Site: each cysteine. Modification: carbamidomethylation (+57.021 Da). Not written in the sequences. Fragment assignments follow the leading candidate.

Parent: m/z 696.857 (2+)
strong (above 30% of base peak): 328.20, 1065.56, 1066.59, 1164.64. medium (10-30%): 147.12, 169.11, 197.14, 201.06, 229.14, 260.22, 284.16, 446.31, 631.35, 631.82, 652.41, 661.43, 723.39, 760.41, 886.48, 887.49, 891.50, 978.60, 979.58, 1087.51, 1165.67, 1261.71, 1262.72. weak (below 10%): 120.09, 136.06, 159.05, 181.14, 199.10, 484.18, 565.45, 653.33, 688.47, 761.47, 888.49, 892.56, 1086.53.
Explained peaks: y1 147.12, imm(W) 159.05, a2 201.06, b2 229.14, y2 260.22, b3 328.20, y3 446.31, b5-H2O 484.18, y11^2 631.35, y5 661.43, y6 760.41, y6 isotope 761.47, y7 891.50, y7 isotope 892.56, y8 978.60, y8 isotope 979.58, y9 1065.56, y9 isotope 1066.59, y10 1164.64, y10 isotope 1165.67, y11 1261.71
Assignment: MPVSSMVNTWLK (99%)
Elemental formula: C62H101N15O17S2
Bonds covered: 10 of 11
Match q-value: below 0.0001
Protein: Aminopeptidase (Nmar_0957, A9A2E2)
Position in protein: 425-436
Order not shown by the fragments: N8-T9

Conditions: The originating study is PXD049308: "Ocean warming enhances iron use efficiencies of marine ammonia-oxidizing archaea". The sample derives from Nitrosopumilus maritimus SCM1. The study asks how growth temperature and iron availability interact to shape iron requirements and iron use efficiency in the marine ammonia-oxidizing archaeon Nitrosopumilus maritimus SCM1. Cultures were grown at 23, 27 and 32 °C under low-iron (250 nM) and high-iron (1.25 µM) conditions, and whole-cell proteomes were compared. Sample conditions: strain: SCM1; material: whole cells; medium: trace metal clean medium with 1 mM ammonia. Cleaved with trypsin. Tandem mass spectra were obtained on Orbitrap Fusion. Low-resolution MS/MS; allow 0.5 m/z on fragment masses.